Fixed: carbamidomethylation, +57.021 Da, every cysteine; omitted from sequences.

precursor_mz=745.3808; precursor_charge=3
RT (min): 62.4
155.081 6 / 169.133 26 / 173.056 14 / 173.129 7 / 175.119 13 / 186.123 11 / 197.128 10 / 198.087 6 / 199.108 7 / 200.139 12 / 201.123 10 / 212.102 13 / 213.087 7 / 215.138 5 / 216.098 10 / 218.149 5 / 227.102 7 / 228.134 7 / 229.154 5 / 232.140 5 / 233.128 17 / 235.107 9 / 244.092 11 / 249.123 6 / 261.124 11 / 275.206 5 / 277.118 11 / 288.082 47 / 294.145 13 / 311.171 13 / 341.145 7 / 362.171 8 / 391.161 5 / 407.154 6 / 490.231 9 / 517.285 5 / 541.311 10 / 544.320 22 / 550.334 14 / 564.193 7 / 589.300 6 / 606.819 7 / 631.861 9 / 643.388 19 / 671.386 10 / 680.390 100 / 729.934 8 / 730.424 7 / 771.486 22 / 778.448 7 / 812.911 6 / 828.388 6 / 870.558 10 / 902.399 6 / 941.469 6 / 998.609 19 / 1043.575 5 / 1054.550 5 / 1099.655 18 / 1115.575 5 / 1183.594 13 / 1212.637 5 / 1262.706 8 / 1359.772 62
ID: DGDFENPVPYTGAVKVGAIQR selected as M+1 (fairly confident, 90%)
Modifications: none; Theoretical neutral mass: 2232.1175 Da; Explained intensity: 71%; Protein match: Endoplasmic reticulum resident protein 29 (ERP29, P30040); Organism: Homo sapiens; Measured neutral mass: 2233.121 Da (M+1 peak); Order not fixed by the main ion series: D1-G2, F4-E5, P7-V8, G12-A13, G17-Q20
Peak labels: y1 175.119 | y5 544.320 | y6 643.388 | y7 771.486 | y8 870.558 | y10 998.609 | y11 1099.655 | y11^2 550.334 | y12^2 631.861 | y13 1359.772 | y13^2 680.390 | y15^2 778.448 | b2 173.056 | b3 288.082 | b5 564.193 | y13-H2O^2 671.386 | internal PV-CO 169.133 | internal PV 197.128 | internal NP 212.102 | internal EN-CO 216.098 | internal GAV 228.134 | internal PY-CO 233.128 | internal EN 244.092 | internal FE-CO 249.123 | internal PY 261.124 | internal FE 277.118 | internal NPV 311.171 | internal ENP 341.145 | internal PYT 362.171 | internal FEN 391.161 | internal PYTGA 490.231 | internal PYTGAV 589.300

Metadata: The sample was sourced from Homo sapiens. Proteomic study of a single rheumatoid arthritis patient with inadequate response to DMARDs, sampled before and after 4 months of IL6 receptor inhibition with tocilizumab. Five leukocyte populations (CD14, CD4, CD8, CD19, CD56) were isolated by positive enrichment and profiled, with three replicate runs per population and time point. Recorded for this sample: clinical group: rheumatoid arthritis; material: CD14+ monocytes; method: LC-MS/MS Q Exactive. Proteolysis: trypsin. Precursor fragmentation: HCD.